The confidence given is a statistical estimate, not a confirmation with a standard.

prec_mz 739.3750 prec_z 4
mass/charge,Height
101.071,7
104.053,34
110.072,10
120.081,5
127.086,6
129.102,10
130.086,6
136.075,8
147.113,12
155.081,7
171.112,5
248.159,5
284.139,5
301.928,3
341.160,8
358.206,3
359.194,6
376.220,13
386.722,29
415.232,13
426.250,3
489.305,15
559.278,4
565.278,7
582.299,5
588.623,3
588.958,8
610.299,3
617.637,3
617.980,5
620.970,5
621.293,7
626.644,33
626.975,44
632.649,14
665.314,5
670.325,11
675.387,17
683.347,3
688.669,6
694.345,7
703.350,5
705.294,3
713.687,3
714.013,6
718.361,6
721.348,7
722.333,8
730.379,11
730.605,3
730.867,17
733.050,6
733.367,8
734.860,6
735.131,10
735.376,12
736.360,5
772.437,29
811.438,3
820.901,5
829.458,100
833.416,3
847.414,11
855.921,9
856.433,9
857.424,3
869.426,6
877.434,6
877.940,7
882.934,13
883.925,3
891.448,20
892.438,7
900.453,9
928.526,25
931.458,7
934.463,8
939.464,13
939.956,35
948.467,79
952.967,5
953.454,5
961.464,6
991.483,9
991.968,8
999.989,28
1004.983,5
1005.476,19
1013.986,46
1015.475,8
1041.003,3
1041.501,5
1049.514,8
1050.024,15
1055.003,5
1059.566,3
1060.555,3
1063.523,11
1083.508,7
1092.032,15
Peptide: QQSNEHLRRQFASQANMVGPWIQTK
P(correct): 99%
Modifications: none | Error: -0.7 ppm | Cleavages seen: 12 of 24 | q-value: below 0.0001 | Organism: Mus musculus
Annotation: 101.071 is a1 | 104.053 is imm. M | 110.072 is imm. H | 120.081 is imm. F | 127.086 is int GP-CO | 129.102 is y1-H2O | 130.086 is y1-NH3 | 147.113 is y1 | 155.081 is int GP | 248.159 is y2 | 284.139 is int PW | 341.160 is int GPW | 358.206 is y3-H2O | 359.194 is y3-NH3 | 376.220 is y3 | 386.722 is y6++ | 415.232 is y7++ | 489.305 is y4 | 632.649 is b16+++ | 675.387 is y5 | 730.379 is y13++ | 772.437 is y6 | 829.458 is y7 | 847.414 is b14-NH3++ | 855.921 is b14++ | 882.934 is b15-NH3++ | 891.448 is b15++ | 928.526 is y8 | 939.464 is b16-H2O++ | 939.956 is b16-NH3++ | 948.467 is b16++ | 1004.983 is b17-H2O++ | 1005.476 is b17-NH3++ | 1013.986 is b17++ | 1055.003 is b18-NH3++ | 1059.566 is y9 | 1063.523 is b18++ | 1092.032 is b19++

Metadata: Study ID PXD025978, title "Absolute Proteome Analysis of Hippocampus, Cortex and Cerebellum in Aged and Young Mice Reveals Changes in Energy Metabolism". The sample was sourced from Mus musculus. Sample conditions: strain: C57BL/10J; extract: SDS lysate, MED FASP LysC and trypsin digest. Proteins were subjected to digestion with trypsin. Setup: Q Exactive HF, HCD.